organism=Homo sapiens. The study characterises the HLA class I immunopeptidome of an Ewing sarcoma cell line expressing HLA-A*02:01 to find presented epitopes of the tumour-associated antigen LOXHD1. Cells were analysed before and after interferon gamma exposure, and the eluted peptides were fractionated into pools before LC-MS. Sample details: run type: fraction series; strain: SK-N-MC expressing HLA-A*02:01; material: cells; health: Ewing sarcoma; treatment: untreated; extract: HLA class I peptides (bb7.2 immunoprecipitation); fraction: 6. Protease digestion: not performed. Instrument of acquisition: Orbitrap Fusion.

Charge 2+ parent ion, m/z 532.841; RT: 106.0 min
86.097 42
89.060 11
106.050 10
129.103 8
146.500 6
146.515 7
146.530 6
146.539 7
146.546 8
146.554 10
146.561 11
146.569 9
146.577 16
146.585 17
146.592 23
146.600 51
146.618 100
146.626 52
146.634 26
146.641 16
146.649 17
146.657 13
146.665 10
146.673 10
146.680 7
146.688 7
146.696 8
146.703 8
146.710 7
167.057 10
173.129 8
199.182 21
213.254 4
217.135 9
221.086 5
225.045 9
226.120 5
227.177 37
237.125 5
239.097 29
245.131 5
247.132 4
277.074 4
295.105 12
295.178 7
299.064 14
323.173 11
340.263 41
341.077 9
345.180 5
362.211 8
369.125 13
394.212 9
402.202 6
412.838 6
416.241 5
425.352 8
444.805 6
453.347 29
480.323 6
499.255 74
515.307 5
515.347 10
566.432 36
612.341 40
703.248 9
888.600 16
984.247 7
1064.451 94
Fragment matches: [(106.05, "y1"), (345.18, "y4"), (402.20, "y5"), (499.26, "y6"), (612.34, "y7"), (227.18, "b2"), (340.26, "b3"), (453.35, "b4"), (566.43, "b5"), (888.60, "b9"), (199.18, "a2"), (425.35, "a4"), (226.12, "internal GPA"), (323.17, "internal PGPA"), (394.21, "internal PGPAA"), (86.10, "imm. L/I")]
Peptide call: LLLLLPGPAAS
ID confidence: 0.99
Modifications: none; Bonds covered: 8 of 10; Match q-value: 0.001; From protein: Protocadherin alpha-C2 (PCDHAC2, Q9Y5I4); Position in protein: 32-42; Order not shown by the fragments: P8-A9